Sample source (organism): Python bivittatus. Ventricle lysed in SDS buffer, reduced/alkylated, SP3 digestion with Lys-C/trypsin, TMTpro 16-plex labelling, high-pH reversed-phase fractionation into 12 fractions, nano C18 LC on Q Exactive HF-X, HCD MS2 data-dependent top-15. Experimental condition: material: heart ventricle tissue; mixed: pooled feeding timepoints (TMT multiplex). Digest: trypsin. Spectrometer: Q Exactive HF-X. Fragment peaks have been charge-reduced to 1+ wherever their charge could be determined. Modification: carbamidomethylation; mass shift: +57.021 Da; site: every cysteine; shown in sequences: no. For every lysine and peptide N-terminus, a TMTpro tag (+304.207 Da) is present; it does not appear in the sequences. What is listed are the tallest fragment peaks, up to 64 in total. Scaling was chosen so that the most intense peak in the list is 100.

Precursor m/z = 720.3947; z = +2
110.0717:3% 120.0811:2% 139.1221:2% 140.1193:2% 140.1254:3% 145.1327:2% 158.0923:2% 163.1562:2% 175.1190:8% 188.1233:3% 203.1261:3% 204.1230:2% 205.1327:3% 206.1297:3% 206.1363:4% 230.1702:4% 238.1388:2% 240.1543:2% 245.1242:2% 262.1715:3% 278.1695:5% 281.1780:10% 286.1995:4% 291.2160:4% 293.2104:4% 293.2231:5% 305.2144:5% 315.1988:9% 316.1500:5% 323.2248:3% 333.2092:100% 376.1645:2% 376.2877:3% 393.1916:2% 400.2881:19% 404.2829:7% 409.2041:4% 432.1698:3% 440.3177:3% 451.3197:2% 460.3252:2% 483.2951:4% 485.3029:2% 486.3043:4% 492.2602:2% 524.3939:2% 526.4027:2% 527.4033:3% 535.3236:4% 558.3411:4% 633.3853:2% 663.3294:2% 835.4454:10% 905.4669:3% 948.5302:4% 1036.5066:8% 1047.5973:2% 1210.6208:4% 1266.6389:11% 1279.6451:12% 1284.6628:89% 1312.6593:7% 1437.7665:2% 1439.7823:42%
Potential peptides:
1) VMWNIVMSR: 90%
Modified residues: only the fixed ones
Error: -0.1 ppm
Intensity explained: 22%
Bond coverage: 6 of 8
Protein: Complex I assembly factor ACAD9, mitochondrial (ACAD9, A0A9F2R193)
Organism: Python bivittatus
Precursor neutral mass: 1438.775 Da
Fragment ions: 1439.7823: precursor, 835.4454: b4, 175.1190: y1, 1036.5066: y8, 404.2829: b1, 305.2144: cleaved tag, 535.3236: b2, 948.5302: b5, 376.2877: a1, 905.4669: y7, 1047.5973: b6, 245.1242: y2-NH3, 492.2602: y4, 376.1645: y3-NH3, 393.1916: y3, 158.0923: y1-NH3